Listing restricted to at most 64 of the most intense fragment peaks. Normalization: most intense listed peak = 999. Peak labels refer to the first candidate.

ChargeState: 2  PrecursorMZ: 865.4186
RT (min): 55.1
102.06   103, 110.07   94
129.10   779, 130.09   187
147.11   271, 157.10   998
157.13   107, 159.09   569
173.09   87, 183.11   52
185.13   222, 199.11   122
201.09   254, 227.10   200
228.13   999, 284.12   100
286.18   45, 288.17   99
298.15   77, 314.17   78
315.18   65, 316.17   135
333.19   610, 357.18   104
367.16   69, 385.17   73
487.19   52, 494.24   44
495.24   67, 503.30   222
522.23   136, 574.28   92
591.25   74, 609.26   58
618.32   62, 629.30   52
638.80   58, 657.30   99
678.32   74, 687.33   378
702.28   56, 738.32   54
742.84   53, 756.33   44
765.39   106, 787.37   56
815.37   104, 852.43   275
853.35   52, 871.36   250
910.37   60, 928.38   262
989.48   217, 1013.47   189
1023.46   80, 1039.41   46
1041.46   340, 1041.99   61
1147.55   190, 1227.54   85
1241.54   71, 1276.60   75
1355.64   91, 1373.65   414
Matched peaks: 147.11 y1 | 333.19 y2 | 503.30 y4 | 618.32 y5 | 765.39 y6 | 852.43 y7 | 989.48 y8 | 495.24 y8²⁺ | 1147.55 y10 | 574.28 y10²⁺ | 1276.60 y11 | 638.80 y11²⁺ | 1373.65 y12 | 687.33 y12²⁺ | 787.37 y14²⁺ | 157.10 b1 | 228.13 b2 | 357.18 b3 | 130.09 y1-NH3 | 315.18 y2-H2O | 316.17 y2-NH3 | 1355.64 y12-H2O | 678.32 y12-H2O²⁺ | 742.84 y13-H2O²⁺ | 129.10 a1 | 173.09 int. AE-CO | 199.11 int. EP-CO | 201.09 int. AE | 227.10 int. EP | 284.12 int. PEG | 385.17 int. PEGT | 487.19 int. HSFD | 522.23 int. PEGTH | 609.26 int. PEGTHS | 102.06 imm E | 110.07 imm H | 159.09 imm W
ID: [+43.0058]-IAEPEGTHSFDGIWK
How sure: very high
Modifications: carbamylation on the N-terminus | Elemental formula: C78H112N20O25 | Calculated mass: 1728.8107 Da | Error: +6.9 ppm | Share of listed intensity explained: 75% | Bond coverage: 12 of 14 | Source protein: Caveolin-1 (CAV1, Q03135) | Residues: 72-86 | Neutral mass: 1728.823 Da | Residues the ladder does not order: G6-T7, G12-I13

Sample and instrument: Sample from Homo sapiens. Experimental condition: clinical group: histologically normal; time: adult; material: lung; extract: basic reversed-phase peptide fractionation; method: basic reversed-phase fractionation, LTQ Orbitrap Velos; fraction: 10. Tandem mass spectra were obtained by HCD.